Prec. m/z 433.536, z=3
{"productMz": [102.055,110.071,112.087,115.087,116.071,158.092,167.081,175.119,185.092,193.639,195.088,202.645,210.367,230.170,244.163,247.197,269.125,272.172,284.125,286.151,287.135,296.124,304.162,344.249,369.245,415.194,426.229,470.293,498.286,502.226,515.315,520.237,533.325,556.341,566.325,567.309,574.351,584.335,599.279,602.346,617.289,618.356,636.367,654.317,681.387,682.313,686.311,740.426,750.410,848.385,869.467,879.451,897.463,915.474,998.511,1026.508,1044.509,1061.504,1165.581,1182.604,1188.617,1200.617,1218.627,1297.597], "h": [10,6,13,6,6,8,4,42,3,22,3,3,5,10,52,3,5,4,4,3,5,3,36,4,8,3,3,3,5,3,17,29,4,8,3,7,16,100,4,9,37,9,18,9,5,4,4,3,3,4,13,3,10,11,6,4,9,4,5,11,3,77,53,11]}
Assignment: (tmt)-RES(ph)PSEER
Probability: 99%
Monoisotopic mass: 1297.5866 Da
Matched intensity: 49%
Bond coverage: 6 of 7
Organism: Homo sapiens
Stretches of unproven order: S5-E6
Peak assignments:
102.055  immonium E
112.087  immonium R-17
158.092  y1-17
167.081  internal-PS-18
175.119  y1
185.092  internal-PS
193.639  b1^2
230.170  cleaved tag
286.151  y2-18
287.135  y2-17
304.162  y2
415.194  y3-18
498.286  b2-17
502.226  y4-18
515.315  b2
520.237  y4
584.335  b3-98
599.279  y5-18
617.289  y5
654.317  a3
681.387  b4-98
682.313  b3
686.311  y6-98
848.385  b5-18
897.463  b6-98
1026.508  b7-98

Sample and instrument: Taxonomy: Homo sapiens. Sample conditions: strain: SPC2 induced pluripotent stem cell line; material: iPSC-derived alveolar epithelial type 2 cells; time: day 113 of differentiation; medium: CK+DCI medium, 3D Matrigel alveolospheres. Peptides were produced with trypsin as the protease. Analysis was carried out on Q Exactive HF-X. The peak lists were processed by MaxQuant, which moves fragments of known charge to their 1+ m/z.